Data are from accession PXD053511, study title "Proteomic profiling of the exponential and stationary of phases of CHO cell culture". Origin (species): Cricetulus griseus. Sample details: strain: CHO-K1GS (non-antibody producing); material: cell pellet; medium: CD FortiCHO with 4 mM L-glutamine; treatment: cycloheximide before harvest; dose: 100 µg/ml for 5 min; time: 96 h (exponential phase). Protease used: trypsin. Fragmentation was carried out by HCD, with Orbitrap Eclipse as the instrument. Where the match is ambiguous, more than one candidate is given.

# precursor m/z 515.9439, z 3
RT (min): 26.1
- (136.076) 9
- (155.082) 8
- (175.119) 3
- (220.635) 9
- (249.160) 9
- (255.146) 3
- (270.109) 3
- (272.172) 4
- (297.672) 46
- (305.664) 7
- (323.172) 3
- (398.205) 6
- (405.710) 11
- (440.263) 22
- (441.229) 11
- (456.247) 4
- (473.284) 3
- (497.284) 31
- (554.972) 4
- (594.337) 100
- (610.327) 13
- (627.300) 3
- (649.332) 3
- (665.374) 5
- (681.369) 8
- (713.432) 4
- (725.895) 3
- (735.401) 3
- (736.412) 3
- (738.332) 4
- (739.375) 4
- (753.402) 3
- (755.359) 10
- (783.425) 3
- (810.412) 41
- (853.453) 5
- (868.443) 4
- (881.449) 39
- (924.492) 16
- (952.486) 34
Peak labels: 175.119 y1 +R | 272.172 y2 +P | 440.263 y4 +PA | 220.635 y4++ | 497.284 y5 +G | 594.337 y6 +P | 297.672 y6++ | 665.374 y7 +A | 736.412 y8 +A | 610.327 b6 | 681.369 b7 +A | 810.412 b8 +E | 405.710 b8++ | 881.449 b9 +A | 441.229 b9++ | 952.486 b10 +A | 255.146 y2-NH3 | 853.453 a9 | 924.492 a10 | 155.082 int PG | 323.172 int APGP
Ranking:
  AAVRPDAEAAPGPAPR (99%)
Chemical formula: C66H108N22O21
Theoretical neutral mass: 1544.8059 Da
Share of listed intensity explained: 82%
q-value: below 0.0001
Protein match: Protein FAM207A isoform X2 (Slx9, A0A8C2MAX8)
Residues: 14-29
Organism: Cricetulus griseus
Precursor neutral mass: 1544.810 Da
Residues whose order the peaks leave open: A1-D6, P13-A14